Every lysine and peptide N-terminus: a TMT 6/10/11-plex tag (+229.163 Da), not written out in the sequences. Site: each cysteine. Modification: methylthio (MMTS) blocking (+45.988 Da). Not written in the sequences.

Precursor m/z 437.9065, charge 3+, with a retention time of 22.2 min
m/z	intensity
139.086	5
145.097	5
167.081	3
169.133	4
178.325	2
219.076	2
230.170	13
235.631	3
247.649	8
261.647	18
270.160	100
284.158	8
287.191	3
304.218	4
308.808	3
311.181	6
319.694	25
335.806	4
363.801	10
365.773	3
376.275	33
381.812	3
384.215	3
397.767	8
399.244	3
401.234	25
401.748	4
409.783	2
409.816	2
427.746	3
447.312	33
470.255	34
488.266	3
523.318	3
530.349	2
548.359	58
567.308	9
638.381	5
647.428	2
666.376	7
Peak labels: 230.170 [intact tag], 287.191 [b1], 376.275 [y1], 401.234 [b2], 447.312 [y2], 470.255 [b3-98], 530.349 [y3-18], 548.359 [y3], 567.308 [b4-98], 647.428 [y4], 666.376 [b5-98]
Candidate: GNS(ph)PVTAK 99%
PTMs: phosphorylation on S3
Precursor error: -1.9 ppm
Share of listed intensity explained: 47%
Backbone bonds with an ion: 6 of 7
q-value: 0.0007
Protein: p21-activated protein kinase-interacting protein 1 (Pak1ip1, Q9DCE5)
Organism: Mus musculus
Observed mass: 1310.698 Da
Order taken from the database: S3-P4

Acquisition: The biological material was derived from Mus musculus. The sample: strain: C57BL/6J; material: quadriceps muscle; extract: TiO2 phosphopeptide enrichment (acetyl-lysine flow-through); sex: female; mixed groups: young, aged, aged + Corylin, pooled reference. Proteolysis: trypsin. The instrument was Orbitrap Fusion Lumos.